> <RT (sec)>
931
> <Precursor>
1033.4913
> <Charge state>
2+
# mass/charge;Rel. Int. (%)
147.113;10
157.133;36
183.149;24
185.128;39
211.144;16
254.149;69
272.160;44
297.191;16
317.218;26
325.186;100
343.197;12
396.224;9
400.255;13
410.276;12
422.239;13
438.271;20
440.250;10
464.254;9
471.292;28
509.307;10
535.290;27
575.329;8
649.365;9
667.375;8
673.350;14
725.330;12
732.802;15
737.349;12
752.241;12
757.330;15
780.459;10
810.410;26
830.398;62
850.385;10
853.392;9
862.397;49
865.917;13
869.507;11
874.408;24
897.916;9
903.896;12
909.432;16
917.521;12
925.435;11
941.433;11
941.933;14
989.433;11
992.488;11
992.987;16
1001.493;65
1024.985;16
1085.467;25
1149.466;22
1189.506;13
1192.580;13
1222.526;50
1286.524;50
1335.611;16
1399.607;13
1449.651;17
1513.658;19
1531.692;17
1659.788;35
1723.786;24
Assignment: ALSGPINIHC(pam)DHSDAM(ox)GIK (0.55)
Precursor neutral mass: 2064.968 Da
Ions assigned: 147.113 = y1, 157.133 = a2, 185.128 = b2, 254.149 = b3-18, 272.160 = b3, 317.218 = y3, 325.186 = int. PIN, 400.255 = y4-64, 438.271 = int. PINI, 464.254 = y4, 471.292 = y5-64, 535.290 = y5, 575.329 = int. PINIH, 673.350 = y7-64, 737.349 = y7, 810.410 = y8-64, 865.917 = y16-64^2, 874.408 = y8, 897.916 = y16^2, 903.896 = b17^2, 909.432 = y17-64^2, 925.435 = y9-64, 941.433 = y17^2, 941.933 = y17^2+i, 989.433 = y9, 1001.493 = precursor-64^2, 1024.985 = precursor-17^2, 1192.580 = b11, 1531.692 = b14

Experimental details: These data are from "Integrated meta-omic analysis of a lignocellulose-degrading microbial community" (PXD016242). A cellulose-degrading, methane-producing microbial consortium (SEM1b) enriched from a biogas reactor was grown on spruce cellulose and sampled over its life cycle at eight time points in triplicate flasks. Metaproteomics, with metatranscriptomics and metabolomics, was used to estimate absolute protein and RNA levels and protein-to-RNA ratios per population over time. Sample conditions: organism: SEM1b microbial consortium (Ruminiclostridium thermocellum, Coprothermobacter proteolyticus, Methanothermobacter thermautotrophicus and others); material: cells from culture; medium: spruce cellulose medium; time: 13 h. Proteins were digested with trypsin. Acquisition details: instrument Q Exactive, fragmentation HCD.